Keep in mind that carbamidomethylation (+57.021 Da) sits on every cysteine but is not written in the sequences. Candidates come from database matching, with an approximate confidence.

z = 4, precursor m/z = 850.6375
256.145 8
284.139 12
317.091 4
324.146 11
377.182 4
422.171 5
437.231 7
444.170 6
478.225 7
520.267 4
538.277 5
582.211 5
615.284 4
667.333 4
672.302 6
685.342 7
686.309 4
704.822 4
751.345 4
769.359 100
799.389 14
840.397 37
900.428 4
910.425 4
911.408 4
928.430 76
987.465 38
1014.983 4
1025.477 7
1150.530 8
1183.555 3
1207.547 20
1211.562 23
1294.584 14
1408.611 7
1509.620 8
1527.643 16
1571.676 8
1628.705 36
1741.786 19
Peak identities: 377.182 is y3+ +SDR, 478.225 is y4+ +T, 615.284 is y5+ +H, 672.302 is y6+ +G, 769.359 is y7+ +P, 840.397 is y8+ +A, 987.465 is y9+ +F, 1150.530 is y10+ +Y, 1207.547 is y11+ +G, 1294.584 is y12+ +S, 1408.611 is y13+ +N, 704.822 is y13++, 1571.676 is y14+ +Y, 1628.705 is y15+ +G, 1741.786 is y16+ +L, 1014.983 is y19++ +SSI, 324.146 is b2+ +HW, 437.231 is b3+ +I, 538.277 is b4+ +T, 685.342 is b5+ +F, 799.389 is b6+ +N, 928.430 is b7+ +E, 1025.477 is b8+ +P, 1211.562 is b9+ +W, 686.309 is b10++ +C, 751.345 is y7-H2O+, 520.267 is b4-H2O+, 667.333 is b5-H2O+, 910.425 is b7-H2O+, 911.408 is b7-NH3+, 1527.643 is b12-H2O+, 256.145 is int. PW-CO, 284.139 is int. PW, 444.170 is int. PWC
Rank 1: HWITFNEPWCSSILGYNSGYFAPGHTSDR
Match confidence: 0.99
Calculated mass: 3398.5203 Da
Mass error: +0.2 ppm
Bonds covered: 23 of 28
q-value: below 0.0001
Protein match: beta-glucosidase (SMACR_02293, A0A8S8ZHS7)
Observed mass: 3398.521 Da

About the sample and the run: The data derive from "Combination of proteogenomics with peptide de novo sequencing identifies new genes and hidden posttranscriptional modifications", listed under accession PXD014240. The sample under study is from Sordaria macrospora. The sample: strain: R19027 (wild type); genotype: wild type; genome: PRJNA391581; material: mycelium; time: 7 days; medium: BMM liquid medium; method: trypsin digestion, pH 8. The enzyme used for digestion was trypsin.